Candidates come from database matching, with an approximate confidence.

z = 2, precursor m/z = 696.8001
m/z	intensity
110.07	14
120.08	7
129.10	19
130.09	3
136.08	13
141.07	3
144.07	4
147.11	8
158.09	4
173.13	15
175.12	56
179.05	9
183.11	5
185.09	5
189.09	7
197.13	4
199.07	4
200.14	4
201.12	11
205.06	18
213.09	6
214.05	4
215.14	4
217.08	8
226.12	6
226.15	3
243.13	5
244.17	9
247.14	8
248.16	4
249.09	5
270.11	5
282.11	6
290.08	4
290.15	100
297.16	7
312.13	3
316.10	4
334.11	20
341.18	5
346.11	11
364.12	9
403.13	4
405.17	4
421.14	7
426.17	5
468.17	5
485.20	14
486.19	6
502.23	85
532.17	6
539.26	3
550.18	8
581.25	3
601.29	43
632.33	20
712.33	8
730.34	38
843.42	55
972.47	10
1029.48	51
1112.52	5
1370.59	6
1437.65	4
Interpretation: DTM[Oxidation]GELEVPDDR
How sure: near certain, 99%
Lower-ranked matches: nothing close
Chemical formula: C55H89N15O25S | Share of listed intensity explained: 72% | Backbone bonds with an ion: 10 of 11 | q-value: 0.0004 | Measured neutral mass: 1391.586 Da | Order not shown by the fragments: D1-T2
Explained peaks: 175.12 -> y1; 290.15 -> y2; 405.17 -> y3; 502.23 -> y4; 601.29 -> y5; 730.34 -> y6; 843.42 -> y7; 972.47 -> y8; 1029.48 -> y9; 217.08 -> b2; 364.12 -> b3; 421.14 -> b4; 550.18 -> b5; 158.09 -> y1-NH3; 485.20 -> y4-NH3; 712.33 -> y6-H2O; 1112.52 -> y10-CH4SO; 199.07 -> b2-H2O; 346.11 -> b3-H2O; 403.13 -> b4-H2O; 532.17 -> b5-H2O; 189.09 -> a2; 185.09 -> int PD-CO; 197.13 -> int VP; 205.06 -> int M[Oxidation]G; 213.09 -> int PD; 215.14 -> int EL-CO; 243.13 -> int EL; 249.09 -> int TM[Oxidation]; 316.10 -> int M[Oxidation]GE-H2O; 334.11 -> int M[Oxidation]GE

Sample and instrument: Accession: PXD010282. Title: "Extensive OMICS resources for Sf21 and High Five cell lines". Species in the dataset: Spodoptera frugiperda and Trichoplusia ni. Experimental condition: strain: Sf21; material: cells; extract: tryptic peptides, high pH reversed-phase prefractionated; method: MaxQuant Andromeda peak list, HCD FTMS. Peptides were produced with trypsin as the protease. Fragments with a clear isotope pattern were recalculated as singly charged ions.